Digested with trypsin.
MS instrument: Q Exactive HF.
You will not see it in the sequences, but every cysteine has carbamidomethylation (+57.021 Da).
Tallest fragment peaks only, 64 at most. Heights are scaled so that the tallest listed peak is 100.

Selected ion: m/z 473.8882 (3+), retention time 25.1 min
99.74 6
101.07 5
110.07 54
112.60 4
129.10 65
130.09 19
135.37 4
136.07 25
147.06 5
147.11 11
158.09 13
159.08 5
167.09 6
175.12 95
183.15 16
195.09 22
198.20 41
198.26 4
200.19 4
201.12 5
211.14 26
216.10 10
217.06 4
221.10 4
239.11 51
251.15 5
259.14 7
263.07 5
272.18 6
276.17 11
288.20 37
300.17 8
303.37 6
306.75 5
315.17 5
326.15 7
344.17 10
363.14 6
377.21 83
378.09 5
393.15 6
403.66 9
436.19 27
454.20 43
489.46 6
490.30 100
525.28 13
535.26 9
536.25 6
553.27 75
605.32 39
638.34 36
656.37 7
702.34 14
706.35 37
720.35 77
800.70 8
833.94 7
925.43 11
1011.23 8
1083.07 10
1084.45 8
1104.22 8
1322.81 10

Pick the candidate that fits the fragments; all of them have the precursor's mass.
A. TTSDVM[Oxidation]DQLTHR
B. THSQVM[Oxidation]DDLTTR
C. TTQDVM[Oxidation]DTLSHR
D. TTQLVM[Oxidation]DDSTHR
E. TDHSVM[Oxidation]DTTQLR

It is B, THSQVM[Oxidation]DDLTTR. b and y ions with a match: 1 for A, 10 for B, 1 for C, 1 for D and 2 for E.

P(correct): 99%
What each peak is: 490.30 y4, 175.12 y1, 377.21 y3, 720.35 y6, 553.27 b5, 110.07 imm H, 239.11 b2, 454.20 b4, 605.32 y5, 436.19 b4-H2O, 702.34 y6-H2O, 158.09 y1-NH3, 525.28 a5, 276.17 y2, 216.10 internal-SQ, 535.26 b5-H2O, 326.15 b3, 259.14 y2-NH3, 536.25 b5-NH3, 315.17 internal-SQV, 378.09 internal-M[Oxidation]DD, 101.07 imm Q, 263.07 internal-M[Oxidation]D, 221.10 b2-H2O